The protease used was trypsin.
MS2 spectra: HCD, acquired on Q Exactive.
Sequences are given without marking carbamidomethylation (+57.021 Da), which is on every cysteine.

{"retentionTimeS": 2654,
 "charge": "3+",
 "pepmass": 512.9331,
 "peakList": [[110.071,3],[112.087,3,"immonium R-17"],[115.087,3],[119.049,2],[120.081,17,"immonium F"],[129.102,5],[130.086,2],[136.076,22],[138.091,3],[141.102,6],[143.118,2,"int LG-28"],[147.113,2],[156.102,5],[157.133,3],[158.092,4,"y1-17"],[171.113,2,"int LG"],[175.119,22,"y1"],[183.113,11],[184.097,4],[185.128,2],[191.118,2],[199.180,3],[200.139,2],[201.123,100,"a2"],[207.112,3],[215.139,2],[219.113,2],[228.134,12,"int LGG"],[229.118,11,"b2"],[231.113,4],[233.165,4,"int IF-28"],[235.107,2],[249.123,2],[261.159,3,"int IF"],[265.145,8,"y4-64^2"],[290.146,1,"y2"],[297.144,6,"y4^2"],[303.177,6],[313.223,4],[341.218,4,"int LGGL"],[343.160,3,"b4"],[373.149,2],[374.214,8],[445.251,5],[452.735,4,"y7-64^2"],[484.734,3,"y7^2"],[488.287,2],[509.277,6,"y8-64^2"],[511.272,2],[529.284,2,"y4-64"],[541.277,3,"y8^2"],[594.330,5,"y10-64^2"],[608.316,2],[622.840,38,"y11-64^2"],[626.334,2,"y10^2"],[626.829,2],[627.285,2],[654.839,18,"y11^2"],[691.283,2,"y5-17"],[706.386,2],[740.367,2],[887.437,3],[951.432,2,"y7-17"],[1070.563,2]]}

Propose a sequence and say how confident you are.
DLGGLIFIDM(+15.99)RDR [firm, 99%]
Another precursor seems to contribute: EFNEALVHQVVVAYAAGAR, 4+, precursor 511.77. Ions: y3 at 303.177, y4 at 374.214, y5 at 445.251, y6 at 608.316